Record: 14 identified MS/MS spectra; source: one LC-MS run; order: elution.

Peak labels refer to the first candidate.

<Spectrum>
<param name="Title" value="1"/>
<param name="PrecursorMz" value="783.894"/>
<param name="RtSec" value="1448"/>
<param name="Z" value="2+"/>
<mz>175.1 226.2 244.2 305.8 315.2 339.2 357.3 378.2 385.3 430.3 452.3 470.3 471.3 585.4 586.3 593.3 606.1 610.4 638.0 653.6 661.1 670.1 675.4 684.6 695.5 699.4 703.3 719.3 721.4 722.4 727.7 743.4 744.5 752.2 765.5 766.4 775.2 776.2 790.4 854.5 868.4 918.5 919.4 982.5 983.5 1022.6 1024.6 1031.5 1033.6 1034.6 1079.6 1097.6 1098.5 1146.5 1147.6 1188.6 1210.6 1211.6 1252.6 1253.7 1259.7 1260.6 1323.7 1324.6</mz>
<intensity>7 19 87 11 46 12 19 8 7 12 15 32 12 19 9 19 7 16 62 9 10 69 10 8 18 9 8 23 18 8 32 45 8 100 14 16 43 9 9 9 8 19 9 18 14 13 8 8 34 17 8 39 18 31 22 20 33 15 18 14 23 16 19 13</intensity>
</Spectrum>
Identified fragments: y2-H2O = 226.2, y2 = 244.2, y3 = 315.2, b3-H2O = 339.2, b3 = 357.3, y4 = 430.3, b4-H2O = 452.3, b4 = 470.3, b4 M+1 = 471.3, b5 = 585.4, b5 M+1 = 586.3, y5 = 593.3, y10++ = 606.1, y11++ = 670.1, b6 = 699.4, y6 = 721.4, y6 M+1 = 722.4, y12++ = 727.7, precursor-H2O++ = 775.2, y7 = 868.4, y8 = 982.5, y8 M+1 = 983.5, y9 = 1097.6, y9 M+1 = 1098.5, y10 = 1210.6, y10 M+1 = 1211.6, b10 = 1252.6, b10 M+1 = 1253.7, b11 = 1323.7, b11 M+1 = 1324.6
Possible peptides: {"LDKLDNM(+15.99)KYDAPK": "near certain"}
Modified residues: oxidation on M7 | Elemental formula: C68H111N17O23S

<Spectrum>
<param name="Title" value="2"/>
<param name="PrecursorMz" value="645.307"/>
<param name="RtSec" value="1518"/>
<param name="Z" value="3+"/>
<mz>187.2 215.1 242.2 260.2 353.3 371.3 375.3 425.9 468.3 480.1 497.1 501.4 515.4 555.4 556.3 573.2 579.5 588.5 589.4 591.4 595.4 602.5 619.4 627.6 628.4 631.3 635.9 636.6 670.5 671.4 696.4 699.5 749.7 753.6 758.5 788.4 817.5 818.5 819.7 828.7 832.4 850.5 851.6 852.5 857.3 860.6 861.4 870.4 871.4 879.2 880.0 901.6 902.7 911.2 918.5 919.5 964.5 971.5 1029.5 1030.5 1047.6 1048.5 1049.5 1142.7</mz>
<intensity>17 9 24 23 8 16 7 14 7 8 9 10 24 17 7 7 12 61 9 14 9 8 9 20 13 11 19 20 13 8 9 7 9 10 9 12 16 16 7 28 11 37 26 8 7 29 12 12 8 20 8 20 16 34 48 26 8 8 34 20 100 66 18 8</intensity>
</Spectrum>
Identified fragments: a2 = 187.2, b2 = 215.1, y2-H2O = 242.2, y2 = 260.2, y3 = 375.3, y8++ = 425.9, b11++ = 591.4, y5 = 595.4, b13++ or y12-H2O++ = 670.5, y6 = 696.4, y7 = 753.6, y14++ = 758.5, y8-H2O or y15++ = 832.4, y8 = 850.5, y16++ = 860.6, y17++ = 911.2, y9 = 964.5
Possible peptides: {"ITGM(+15.99)TGHQQNPGTGYDLK": "near certain"}
Modified residues: oxidation on M4 | Elemental formula: C81H128N24O29S

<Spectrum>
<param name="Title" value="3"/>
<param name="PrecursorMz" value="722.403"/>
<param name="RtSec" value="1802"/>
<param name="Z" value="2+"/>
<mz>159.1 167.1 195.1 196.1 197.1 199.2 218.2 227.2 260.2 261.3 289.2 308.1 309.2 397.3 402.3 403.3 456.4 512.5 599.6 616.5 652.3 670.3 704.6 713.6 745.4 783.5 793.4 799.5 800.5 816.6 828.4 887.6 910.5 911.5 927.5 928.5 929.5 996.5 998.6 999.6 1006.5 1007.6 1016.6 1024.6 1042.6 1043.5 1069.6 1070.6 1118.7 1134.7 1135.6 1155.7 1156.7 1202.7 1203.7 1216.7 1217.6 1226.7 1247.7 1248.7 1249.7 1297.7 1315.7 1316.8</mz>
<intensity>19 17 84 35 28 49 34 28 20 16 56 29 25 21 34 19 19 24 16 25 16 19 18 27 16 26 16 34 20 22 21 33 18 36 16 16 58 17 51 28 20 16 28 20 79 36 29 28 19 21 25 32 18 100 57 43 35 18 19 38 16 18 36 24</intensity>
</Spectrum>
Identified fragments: y2 = 218.2, y3 = 289.2, y4 = 402.3, y6 = 616.5, precursor-H2O++ = 713.6, y7 = 745.4, y8 = 816.6, b8 = 828.4, y9 = 887.6, b9 = 929.5, y10 = 1016.6, b10-H2O = 1024.6, b10 = 1042.6, b10 M+1 = 1043.5, b11 = 1155.7, b11 M+1 = 1156.7, y12 = 1202.7, y12 M+1 = 1203.7, b12 = 1226.7, b13 = 1297.7, y13 = 1315.7, y13 M+1 = 1316.8
Possible peptides: {"KIGEEAAETIIAAK": "near certain"}
Modified residues: none | Elemental formula: C63H110N16O22

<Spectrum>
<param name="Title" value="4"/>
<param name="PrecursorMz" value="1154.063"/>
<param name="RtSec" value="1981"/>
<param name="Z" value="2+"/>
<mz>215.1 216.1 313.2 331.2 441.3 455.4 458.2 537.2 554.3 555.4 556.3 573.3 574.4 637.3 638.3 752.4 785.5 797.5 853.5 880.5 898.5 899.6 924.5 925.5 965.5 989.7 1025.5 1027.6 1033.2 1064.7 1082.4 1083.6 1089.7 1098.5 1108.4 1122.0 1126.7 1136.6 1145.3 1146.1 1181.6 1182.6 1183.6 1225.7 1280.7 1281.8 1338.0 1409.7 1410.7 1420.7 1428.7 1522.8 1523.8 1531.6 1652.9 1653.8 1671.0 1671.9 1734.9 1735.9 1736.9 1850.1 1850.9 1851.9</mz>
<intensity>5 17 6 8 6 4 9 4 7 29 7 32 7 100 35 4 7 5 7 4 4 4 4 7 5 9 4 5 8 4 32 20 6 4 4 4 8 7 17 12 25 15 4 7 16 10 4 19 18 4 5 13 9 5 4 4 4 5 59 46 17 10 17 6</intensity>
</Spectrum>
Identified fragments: a2 = 215.1, b3-NH3 = 313.2, b4-NH3 = 441.3, b4 = 458.2, b5-H2O = 555.4, b5 = 573.3, b5 M+1 = 574.4, y5 = 637.3, y5 M+1 = 638.3, y6 = 752.4, b7 = 785.5, y7 = 853.5, b8-H2O = 880.5, b8 = 898.5, y8 = 924.5, y17++ = 925.5, y18++ = 989.7, y9 = 1025.5, b9 = 1027.6, y19++ = 1033.2, y10 = 1082.4, y10 M+1 = 1083.6, y20++ = 1089.7, b10 = 1126.7, precursor-H2O++ = 1145.3, y11 = 1181.6, y11 M+1 = 1182.6, b11 = 1225.7, y12 = 1280.7, y12 M+1 = 1281.8, y13 = 1409.7, y13 M+1 = 1410.7, y14 = 1522.8, y14 M+1 = 1523.8, b16-H2O = 1652.9, b16 = 1671.0, b16 M+1 = 1671.9, y16 = 1734.9, y16 M+1 = 1735.9, y17 = 1850.1
Possible peptides: {"EISKDPDIEVVGTATDPYMAR": "near certain"}
Modified residues: none | Elemental formula: C99H159N25O36S

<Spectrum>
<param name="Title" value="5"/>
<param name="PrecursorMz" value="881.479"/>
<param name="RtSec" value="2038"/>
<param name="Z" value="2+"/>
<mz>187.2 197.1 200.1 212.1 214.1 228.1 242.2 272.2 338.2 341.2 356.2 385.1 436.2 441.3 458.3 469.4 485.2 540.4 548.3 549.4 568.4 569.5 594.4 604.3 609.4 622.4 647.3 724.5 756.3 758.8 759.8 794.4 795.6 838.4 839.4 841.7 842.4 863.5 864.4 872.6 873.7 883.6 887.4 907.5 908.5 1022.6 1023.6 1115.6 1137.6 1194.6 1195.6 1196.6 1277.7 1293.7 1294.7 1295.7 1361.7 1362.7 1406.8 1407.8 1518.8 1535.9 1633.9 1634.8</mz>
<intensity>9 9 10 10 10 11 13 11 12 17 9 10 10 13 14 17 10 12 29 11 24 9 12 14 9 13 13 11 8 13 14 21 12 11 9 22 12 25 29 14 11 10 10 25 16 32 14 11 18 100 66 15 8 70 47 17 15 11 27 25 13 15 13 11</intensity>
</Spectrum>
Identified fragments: y2-H2O = 214.1, b2 = 228.1, b3-H2O = 338.2, b3 = 356.2, a4 = 441.3, b4 = 469.4, a5 = 540.4, y5 = 548.3, y5 M+1 = 549.4, b5 = 568.4, y6 = 647.3, y7 = 794.4, y7 M+1 = 795.6, b8-NH3 = 838.4, precursor-H2O++ = 872.6, y8 = 907.5, y8 M+1 = 908.5, y9 = 1022.6, y9 M+1 = 1023.6, b10 = 1115.6, y10 = 1137.6, y11 = 1194.6, y11 M+1 = 1195.6, y12 = 1293.7, y12 M+1 = 1294.7, y13 = 1406.8, y13 M+1 = 1407.8, y15 = 1633.9, y15 M+1 = 1634.8
Possible peptides: {"KVQLVGDDIFVTNTGR": "near certain"}
Modified residues: none | Elemental formula: C77H128N22O25

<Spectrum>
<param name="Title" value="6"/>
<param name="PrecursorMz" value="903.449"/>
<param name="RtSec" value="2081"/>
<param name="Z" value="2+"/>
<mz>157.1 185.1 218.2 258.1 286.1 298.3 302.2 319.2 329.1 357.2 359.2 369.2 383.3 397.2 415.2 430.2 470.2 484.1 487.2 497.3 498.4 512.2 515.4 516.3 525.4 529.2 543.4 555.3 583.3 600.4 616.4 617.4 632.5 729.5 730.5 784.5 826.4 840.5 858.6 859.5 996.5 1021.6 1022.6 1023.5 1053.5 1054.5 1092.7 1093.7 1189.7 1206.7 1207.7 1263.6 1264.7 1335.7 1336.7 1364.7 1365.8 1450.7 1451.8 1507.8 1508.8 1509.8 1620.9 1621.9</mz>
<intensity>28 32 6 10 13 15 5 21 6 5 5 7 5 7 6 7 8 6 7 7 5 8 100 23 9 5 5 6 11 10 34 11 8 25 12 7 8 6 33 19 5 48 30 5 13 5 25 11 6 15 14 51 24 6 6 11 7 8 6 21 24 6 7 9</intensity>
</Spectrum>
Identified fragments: b3 = 258.1, b4 = 329.1, y9++ = 470.2, a6 = 515.4, y5 or b6-H2O = 525.4, b6 = 543.4, y13++ = 632.5, y8 = 826.4, y10 = 996.5, y11 = 1053.5, y11 M+1 = 1054.5, y13 = 1263.6, y13 M+1 = 1264.7, y14 = 1364.7, y14 M+1 = 1365.8
Possible peptides: {"GEAALTPLGGIGEDTGGYK": "very likely"}
Modified residues: none | Elemental formula: C78H124N20O29

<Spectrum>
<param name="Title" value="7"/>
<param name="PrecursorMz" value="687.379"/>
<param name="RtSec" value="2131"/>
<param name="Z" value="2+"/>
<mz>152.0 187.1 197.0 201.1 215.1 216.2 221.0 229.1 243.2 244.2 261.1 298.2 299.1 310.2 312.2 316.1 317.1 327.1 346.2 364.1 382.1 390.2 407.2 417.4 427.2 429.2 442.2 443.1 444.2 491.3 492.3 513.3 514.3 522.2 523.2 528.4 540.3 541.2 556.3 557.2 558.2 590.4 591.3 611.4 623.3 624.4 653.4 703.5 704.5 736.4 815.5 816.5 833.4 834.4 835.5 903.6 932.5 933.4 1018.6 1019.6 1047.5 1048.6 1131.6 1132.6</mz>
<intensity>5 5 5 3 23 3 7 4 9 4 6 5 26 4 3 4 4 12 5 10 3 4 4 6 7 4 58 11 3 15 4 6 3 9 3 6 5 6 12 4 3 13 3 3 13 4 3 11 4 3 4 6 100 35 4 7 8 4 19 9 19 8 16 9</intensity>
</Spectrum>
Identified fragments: a2 = 215.1, b2 = 243.2, y2 = 261.1, y3 = 390.2, y4 = 491.3, y4 M+1 = 492.3, b5-H2O = 540.3, y5 = 590.4, y5 M+1 = 591.3, y11++ = 623.3, b6-H2O = 653.4, y6 = 703.5, y6 M+1 = 704.5, y7 = 816.5, y8 = 903.6, y9 = 1018.6, y9 M+1 = 1019.6, y10 = 1131.6, y10 M+1 = 1132.6
Possible peptides: {"EIIDSLIVTENK": "near certain"}
Modified residues: none | Elemental formula: C60H104N14O22

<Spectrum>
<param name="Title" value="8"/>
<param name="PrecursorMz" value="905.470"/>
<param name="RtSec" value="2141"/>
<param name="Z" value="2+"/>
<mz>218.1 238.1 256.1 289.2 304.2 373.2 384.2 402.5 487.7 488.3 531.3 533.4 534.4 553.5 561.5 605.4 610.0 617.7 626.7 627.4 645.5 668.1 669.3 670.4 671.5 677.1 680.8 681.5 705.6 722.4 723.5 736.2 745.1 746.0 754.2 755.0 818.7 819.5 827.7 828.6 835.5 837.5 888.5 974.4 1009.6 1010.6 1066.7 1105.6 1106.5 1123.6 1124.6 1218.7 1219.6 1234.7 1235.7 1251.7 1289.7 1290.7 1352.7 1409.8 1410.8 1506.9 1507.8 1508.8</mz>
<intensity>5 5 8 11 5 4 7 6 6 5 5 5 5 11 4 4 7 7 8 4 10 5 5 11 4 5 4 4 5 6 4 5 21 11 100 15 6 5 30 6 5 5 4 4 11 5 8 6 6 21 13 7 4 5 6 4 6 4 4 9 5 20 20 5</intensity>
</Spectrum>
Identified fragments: y2 = 218.1, y3 = 289.2, b3 = 304.2, a4 = 373.2, y4 = 402.5, a6 = 531.3, y5 = 533.4, y11-H2O++ = 553.5, y12++ = 626.7, b7-H2O = 669.3, y6 or b7-NH3 = 670.4, y13++ = 677.1, y14++ = 705.6, y15-H2O++ = 745.1, y15++ = 754.2, y16++ = 827.7, y9 = 1009.6, y9 M+1 = 1010.6, y10 = 1066.7, y11-H2O = 1105.6, y11-NH3 = 1106.5, y11 = 1123.6, y11 M+1 = 1124.6, y12-NH3 = 1234.7, y12 = 1251.7, y13 = 1352.7, y14 = 1409.8, y14 M+1 = 1410.8, y15 = 1506.9, y15 M+1 = 1507.8
Possible peptides: {"GVFPGTQGGPLEHMIAAK": "near certain"}
Modified residues: none | Elemental formula: C81H128N22O23S

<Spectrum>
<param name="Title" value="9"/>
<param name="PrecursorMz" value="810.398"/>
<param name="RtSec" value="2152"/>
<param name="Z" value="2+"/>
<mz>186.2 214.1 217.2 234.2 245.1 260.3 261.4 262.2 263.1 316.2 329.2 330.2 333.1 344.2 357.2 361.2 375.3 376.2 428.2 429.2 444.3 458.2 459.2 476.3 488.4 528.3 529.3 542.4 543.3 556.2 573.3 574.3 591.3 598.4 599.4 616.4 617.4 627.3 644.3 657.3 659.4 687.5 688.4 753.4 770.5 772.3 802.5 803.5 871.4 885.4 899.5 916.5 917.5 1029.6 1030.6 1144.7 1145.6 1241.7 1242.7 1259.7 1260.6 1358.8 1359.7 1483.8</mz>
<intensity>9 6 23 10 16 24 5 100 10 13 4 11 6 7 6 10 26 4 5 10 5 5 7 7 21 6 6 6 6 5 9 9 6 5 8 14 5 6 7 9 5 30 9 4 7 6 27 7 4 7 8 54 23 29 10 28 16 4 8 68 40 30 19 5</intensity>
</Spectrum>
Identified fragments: a2 = 234.2, b2-NH3 = 245.1, y2 = 260.3, b2 = 262.2, a3 = 333.1, b3-NH3 = 344.2, y3-H2O = 357.2, b3 = 361.2, y3 = 375.3, y3 M+1 = 376.2, b4-H2O = 458.2, b4-NH3 = 459.2, b4 = 476.3, y4 = 488.4, b5-H2O = 573.3, b5 = 591.3, y5-H2O = 598.4, y5-NH3 = 599.4, y5 = 616.4, y5 M+1 = 617.4, y6 = 687.5, y6 M+1 = 688.4, y7 = 802.5, y7 M+1 = 803.5, y8-NH3 = 899.5, y8 = 916.5, y8 M+1 = 917.5, y9 = 1029.6, y9 M+1 = 1030.6, y10 = 1144.7, y10 M+1 = 1145.6, y11-H2O = 1241.7, y11-NH3 = 1242.7, y11 = 1259.7, y11 M+1 = 1260.6, y12 = 1358.8, y12 M+1 = 1359.7
Possible peptides: {"FNVDDLNDAQIDLK": "near certain"}
Modified residues: none | Elemental formula: C70H110N18O26

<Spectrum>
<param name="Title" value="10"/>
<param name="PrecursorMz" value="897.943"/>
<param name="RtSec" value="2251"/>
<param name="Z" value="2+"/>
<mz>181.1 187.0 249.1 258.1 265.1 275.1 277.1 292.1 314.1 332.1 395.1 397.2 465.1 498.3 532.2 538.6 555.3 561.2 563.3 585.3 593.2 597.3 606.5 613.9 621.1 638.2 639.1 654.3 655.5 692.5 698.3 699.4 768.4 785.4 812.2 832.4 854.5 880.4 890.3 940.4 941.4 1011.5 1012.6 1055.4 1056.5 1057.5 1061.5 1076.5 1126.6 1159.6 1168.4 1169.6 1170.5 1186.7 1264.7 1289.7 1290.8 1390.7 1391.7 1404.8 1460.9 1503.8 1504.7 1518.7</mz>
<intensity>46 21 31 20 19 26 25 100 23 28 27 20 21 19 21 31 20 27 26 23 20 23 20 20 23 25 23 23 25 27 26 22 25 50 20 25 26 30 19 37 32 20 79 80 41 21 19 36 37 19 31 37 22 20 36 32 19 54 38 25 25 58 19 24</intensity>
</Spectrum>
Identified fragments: b2-NH3 = 275.1, b2 = 292.1, y5 = 597.3, y6 = 698.3, y7-NH3 = 768.4, y7 = 785.4, y9 = 1011.5, y10 = 1126.6, y11 = 1289.7, y11 M+1 = 1290.8, y12 = 1390.7, y12 M+1 = 1391.7, y13 = 1503.8, y13 M+1 = 1504.7
Possible peptides: {"YQITYDLLSTTYADK": "near certain"}
Modified residues: none | Elemental formula: C82H123N17O28

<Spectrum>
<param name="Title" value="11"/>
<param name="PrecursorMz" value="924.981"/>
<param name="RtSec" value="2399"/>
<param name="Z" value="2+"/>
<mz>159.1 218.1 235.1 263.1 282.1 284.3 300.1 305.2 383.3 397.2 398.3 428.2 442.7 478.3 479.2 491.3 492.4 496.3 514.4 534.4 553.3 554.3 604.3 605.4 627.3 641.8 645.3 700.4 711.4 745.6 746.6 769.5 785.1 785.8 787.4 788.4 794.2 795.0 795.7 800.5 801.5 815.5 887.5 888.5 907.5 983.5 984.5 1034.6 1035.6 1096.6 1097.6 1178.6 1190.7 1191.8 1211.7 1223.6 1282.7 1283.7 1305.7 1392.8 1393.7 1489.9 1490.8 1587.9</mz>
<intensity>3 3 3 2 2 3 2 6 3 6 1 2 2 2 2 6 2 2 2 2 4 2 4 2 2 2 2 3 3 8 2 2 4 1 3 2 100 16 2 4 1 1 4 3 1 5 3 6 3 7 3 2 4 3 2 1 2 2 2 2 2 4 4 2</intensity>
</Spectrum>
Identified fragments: imm W = 159.1, y2 = 218.1, a2 = 235.1, y3 = 305.2, y4 = 491.3, y4 M+1 = 492.4, y5 = 604.3, y5 M+1 = 605.4, y14++ = 745.6, a8 = 787.4, y15++ = 794.2, y7 = 800.5, y7 M+1 = 801.5, b8 = 815.5, y8 = 887.5, y8 M+1 = 888.5, y9 = 1034.6, y9 M+1 = 1035.6, y11 = 1190.7, y11 M+1 = 1191.8, y12 = 1305.7, y13 = 1392.8, y13 M+1 = 1393.7, y14 = 1489.9, y14 M+1 = 1490.8
Possible peptides: {"YVPPSDGVFSPVLWSAK": "near certain"}
Modified residues: none | Elemental formula: C89H129N19O24

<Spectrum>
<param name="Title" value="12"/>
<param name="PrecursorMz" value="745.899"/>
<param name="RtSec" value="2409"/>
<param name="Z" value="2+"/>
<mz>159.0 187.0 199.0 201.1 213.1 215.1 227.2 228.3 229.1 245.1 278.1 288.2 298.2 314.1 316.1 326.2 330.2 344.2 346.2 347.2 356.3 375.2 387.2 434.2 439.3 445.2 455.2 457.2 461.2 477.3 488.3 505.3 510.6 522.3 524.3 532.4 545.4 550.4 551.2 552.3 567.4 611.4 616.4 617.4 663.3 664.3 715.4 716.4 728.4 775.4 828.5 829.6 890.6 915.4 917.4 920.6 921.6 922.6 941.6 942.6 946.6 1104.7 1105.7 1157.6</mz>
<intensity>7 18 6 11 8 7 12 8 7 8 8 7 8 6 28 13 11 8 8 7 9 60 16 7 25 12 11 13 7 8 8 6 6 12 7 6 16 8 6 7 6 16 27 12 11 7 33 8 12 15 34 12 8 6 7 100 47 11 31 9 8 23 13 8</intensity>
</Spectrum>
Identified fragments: a2 = 159.0, b2 = 187.0, y2 = 278.1, a3 = 288.2, b3-H2O = 298.2, b3 = 316.1, y3 = 375.2, b4 = 387.2, y4 = 488.3, a5 = 522.3, y5 = 545.4, b5 = 550.4, y6 = 616.4, y6 M+1 = 617.4, b6 = 663.3, y7 = 715.4, y7 M+1 = 716.4, y8 = 828.5, y8 M+1 = 829.6, y9 = 941.6, y9 M+1 = 942.6, b9 = 946.6, y10 = 1104.7, y10 M+1 = 1105.7
Possible peptides: {"ADEAYLLVAGLPMK": "near certain"}
Modified residues: none | Elemental formula: C68H111N15O20S

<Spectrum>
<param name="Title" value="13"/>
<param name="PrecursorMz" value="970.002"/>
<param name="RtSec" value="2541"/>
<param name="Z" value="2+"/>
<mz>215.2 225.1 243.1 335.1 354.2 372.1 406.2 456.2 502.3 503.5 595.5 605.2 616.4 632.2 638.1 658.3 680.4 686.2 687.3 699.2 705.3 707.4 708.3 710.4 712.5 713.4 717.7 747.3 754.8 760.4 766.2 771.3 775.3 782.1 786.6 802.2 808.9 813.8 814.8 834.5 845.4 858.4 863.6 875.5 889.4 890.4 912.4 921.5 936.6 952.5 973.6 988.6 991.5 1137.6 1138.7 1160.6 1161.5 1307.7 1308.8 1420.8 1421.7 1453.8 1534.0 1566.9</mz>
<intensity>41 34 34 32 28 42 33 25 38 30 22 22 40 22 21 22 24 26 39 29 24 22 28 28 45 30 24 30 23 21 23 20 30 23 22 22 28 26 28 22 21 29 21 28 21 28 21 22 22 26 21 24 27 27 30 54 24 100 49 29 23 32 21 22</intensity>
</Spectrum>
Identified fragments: b3 = 335.1, b4 = 406.2, y4 = 502.3, y6 = 712.5, y7 = 875.5, y8 = 988.6, y10 = 1160.6, y10 M+1 = 1161.5, y11 = 1307.7, y11 M+1 = 1308.8, y12 = 1420.8, y12 M+1 = 1421.7
Possible peptides: {"NYGALIFGDIYPLPTER": "near certain"}
Modified residues: none | Elemental formula: C91H135N21O26

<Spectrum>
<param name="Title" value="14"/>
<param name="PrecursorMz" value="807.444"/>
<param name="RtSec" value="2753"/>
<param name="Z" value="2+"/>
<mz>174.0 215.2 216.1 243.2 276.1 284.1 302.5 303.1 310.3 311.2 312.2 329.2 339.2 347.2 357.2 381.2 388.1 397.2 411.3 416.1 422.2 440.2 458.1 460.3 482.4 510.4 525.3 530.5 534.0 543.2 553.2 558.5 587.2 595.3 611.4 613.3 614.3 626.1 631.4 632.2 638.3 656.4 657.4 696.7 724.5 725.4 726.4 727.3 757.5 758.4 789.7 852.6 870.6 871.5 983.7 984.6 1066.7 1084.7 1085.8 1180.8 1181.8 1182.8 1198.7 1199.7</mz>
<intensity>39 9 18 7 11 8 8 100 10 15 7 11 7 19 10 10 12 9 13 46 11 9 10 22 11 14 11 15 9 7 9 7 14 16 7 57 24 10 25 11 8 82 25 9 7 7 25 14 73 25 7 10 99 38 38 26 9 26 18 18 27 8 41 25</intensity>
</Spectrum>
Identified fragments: b1 = 174.0, y2 = 276.1, b2 = 303.1, y3-H2O = 329.2, y3 = 347.2, a3 = 388.1, b3 = 416.1, y4 = 460.3, y10++ = 543.2, b5-H2O = 613.3, b5 = 631.4, b5 M+1 = 632.2, y6 = 656.4, y6 M+1 = 657.4, b6-H2O = 726.4, y7 = 757.5, y7 M+1 = 758.4, y8-H2O = 852.6, y8 = 870.6, y8 M+1 = 871.5, y9 = 983.7, y9 M+1 = 984.6, y10-H2O = 1066.7, y10 = 1084.7, y10 M+1 = 1085.8, y11 = 1198.7, y11 M+1 = 1199.7
Possible peptides: {"(+42.01)-MEINTILTPVLAEK": "near certain"}
Modified residues: acetylation on the N-terminus | Elemental formula: C72H124N16O23S

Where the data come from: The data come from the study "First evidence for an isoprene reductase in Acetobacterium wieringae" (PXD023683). Recorded for this sample: organism: enrichment culture (Acetobacterium wieringae and Comamonas sp.); material: cells; medium: H2/bicarbonate minimal medium; treatment: isoprene; time: 10 days. Protease for the digest: trypsin. The mass spectrometer used was Orbitrap Fusion Lumos, with HCD as the fragmentation method. Low-resolution MS/MS; allow 0.5 m/z on fragment masses.